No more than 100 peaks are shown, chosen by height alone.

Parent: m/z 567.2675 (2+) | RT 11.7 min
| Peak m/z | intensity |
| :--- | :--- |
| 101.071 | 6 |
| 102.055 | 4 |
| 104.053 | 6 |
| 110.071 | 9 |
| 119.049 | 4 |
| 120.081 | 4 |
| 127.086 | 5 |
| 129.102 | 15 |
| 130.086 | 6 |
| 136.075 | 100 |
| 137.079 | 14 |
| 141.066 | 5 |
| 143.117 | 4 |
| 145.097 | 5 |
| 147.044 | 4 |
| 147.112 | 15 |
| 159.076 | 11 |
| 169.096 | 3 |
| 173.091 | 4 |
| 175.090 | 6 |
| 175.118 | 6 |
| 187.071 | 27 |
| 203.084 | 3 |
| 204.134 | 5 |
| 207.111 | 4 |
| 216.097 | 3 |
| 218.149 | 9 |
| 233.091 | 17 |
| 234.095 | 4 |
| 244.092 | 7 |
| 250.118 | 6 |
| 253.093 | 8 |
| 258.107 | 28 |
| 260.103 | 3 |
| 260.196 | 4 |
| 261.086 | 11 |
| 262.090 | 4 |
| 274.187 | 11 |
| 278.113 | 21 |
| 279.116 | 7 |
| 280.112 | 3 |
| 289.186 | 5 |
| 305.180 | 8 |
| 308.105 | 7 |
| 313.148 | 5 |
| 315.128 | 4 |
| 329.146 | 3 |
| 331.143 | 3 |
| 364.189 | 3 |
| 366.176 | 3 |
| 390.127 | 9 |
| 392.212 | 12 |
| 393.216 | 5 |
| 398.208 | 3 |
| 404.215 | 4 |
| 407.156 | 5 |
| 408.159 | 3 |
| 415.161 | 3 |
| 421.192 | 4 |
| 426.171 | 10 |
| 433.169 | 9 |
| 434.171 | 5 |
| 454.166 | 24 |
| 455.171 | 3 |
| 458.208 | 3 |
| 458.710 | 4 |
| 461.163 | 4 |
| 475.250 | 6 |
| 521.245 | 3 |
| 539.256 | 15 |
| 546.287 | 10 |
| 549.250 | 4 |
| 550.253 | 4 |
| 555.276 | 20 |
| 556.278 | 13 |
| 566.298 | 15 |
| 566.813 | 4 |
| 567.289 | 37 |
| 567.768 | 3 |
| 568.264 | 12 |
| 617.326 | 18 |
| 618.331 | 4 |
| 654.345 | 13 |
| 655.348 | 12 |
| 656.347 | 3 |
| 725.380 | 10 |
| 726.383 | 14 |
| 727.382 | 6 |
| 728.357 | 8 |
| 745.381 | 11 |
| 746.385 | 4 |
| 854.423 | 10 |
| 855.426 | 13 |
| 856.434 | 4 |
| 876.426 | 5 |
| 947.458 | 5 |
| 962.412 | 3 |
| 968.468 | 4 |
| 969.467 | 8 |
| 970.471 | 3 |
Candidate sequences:
* GEAMQAAADAAK	99%
Molecular formula: C45H76N14O18S | Share of listed intensity explained: 25% | Bond coverage: 10 of 11 | Neutral mass: 1132.520 Da | Residues whose order the peaks leave open: G1-E2
Ion assignments: 147.11 -> y1, 218.15 -> y2, 289.19 -> y3, 404.22 -> y4, 475.25 -> y5, 546.29 -> y6, 617.33 -> y7, 745.38 -> y8, 876.43 -> y9, 947.46 -> y10, 187.07 -> b2, 258.11 -> b3, 129.10 -> y1-H2O, 130.09 -> y1-NH3, 728.36 -> y8-NH3, 364.19 -> y8-H2O++, 159.08 -> a2, 329.15 -> internal AAAD, 331.14 -> internal AMQ, 101.07 -> imm. Q, 102.06 -> imm. E, 104.05 -> imm. M, 618.33 -> y7 iso1, 746.39 -> y8 iso1

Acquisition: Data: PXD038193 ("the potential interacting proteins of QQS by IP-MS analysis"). Species sampled: Arabidopsis thaliana. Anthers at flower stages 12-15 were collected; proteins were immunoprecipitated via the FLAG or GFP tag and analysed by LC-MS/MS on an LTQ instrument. The sample: material: anthers; time: flower stage 12-15; genotype: QQS overexpression (35S:QQS-GFP); extract: anti-GFP immunoprecipitation. The peptides come from proteins digested with trypsin. Fragment spectra were generated by HCD and measured on LTQ.